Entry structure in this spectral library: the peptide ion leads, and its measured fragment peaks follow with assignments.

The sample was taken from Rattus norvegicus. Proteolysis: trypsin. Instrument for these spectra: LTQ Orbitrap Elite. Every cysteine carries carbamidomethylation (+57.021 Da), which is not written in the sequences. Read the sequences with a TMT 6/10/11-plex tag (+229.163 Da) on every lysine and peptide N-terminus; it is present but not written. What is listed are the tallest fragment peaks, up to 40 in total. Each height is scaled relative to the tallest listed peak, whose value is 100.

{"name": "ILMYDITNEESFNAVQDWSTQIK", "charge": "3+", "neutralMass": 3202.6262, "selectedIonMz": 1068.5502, "m_z": [110.071, 120.081, 136.076, 138.092, 159.092, 230.170, 343.257, 376.276, 388.175, 429.091, 489.359, 525.725, 587.388, 657.556, 658.387, 667.188, 703.434, 706.838, 718.474, 748.216, 758.431, 769.663, 770.484, 789.444, 793.497, 805.509, 814.972, 829.971, 856.561, 865.483, 935.977, 972.525, 978.555, 991.595, 1001.169, 1028.966, 1079.619, 1091.099, 1234.682, 1518.841], "h": [46, 80, 46, 26, 32, 59, 30, 100, 26, 36, 59, 21, 30, 21, 38, 24, 29, 27, 24, 21, 37, 24, 25, 30, 21, 33, 30, 24, 27, 56, 31, 23, 69, 31, 30, 24, 22, 29, 23, 22], "label": ["", "imm F", "imm Y", "", "imm W", "", "b1", "y1", "", "", "y2", "", "b3", "", "", "", "", "", "y4", "", "", "", "", "", "", "y5", "", "", "", "b5", "", "", "b6", "y6", "", "", "b7", "", "y8", "y11"]}
Conf.: 99%